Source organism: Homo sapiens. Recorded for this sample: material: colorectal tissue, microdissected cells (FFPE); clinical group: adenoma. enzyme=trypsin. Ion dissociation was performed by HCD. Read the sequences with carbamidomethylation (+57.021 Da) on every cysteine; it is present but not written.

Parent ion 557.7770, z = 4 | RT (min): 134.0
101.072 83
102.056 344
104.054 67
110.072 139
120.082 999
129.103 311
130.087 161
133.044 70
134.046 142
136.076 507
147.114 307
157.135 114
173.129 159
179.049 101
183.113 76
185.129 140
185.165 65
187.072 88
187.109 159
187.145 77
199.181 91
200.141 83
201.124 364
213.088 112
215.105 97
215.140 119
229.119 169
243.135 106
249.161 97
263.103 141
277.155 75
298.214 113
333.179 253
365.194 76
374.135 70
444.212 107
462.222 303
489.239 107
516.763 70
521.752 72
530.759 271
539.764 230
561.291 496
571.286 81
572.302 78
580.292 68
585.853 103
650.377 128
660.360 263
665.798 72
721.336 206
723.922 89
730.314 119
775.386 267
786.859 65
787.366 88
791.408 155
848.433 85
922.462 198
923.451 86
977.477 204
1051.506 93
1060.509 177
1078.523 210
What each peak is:
y1+ +K	147.114
y3+ +GE	333.179
y4+ +E	462.222
y5+ +V	561.291
y6+ +V	660.360
y7+ +D	775.386
y8+ +F	922.462
y9+ +E	1051.506
b2+ +YL	277.155
b7+	791.408
b8+ +G	848.433
b9+ +E	977.477
b9++	489.239
b10+ +T	1078.523
b10++	539.764
y1-H2O+	129.103
y1-NH3+	130.087
y4-H2O+	444.212
b10-H2O+	1060.509
b10-H2O++	530.759
b11-H2O++	580.292
a2+	249.161
int TV-CO	173.129
int TV-H2O	183.113
int GE	187.072
int SV	187.109
int TV	201.124
int DV	215.105
int VE	229.119
int FD	263.103
imm E	102.056
imm F	120.082
imm Y	136.076
Top hit: YLRSVGDGETVEFDVVEGEK [very high, 99%]
Mods: none | Calculated mass: 2227.0645 Da | Error: +6.5 ppm | Share of listed intensity explained: 71% | Precursor neutral mass: 2227.079 Da | Stretches of unproven order: Y1-L2, R3-D7, G18-E19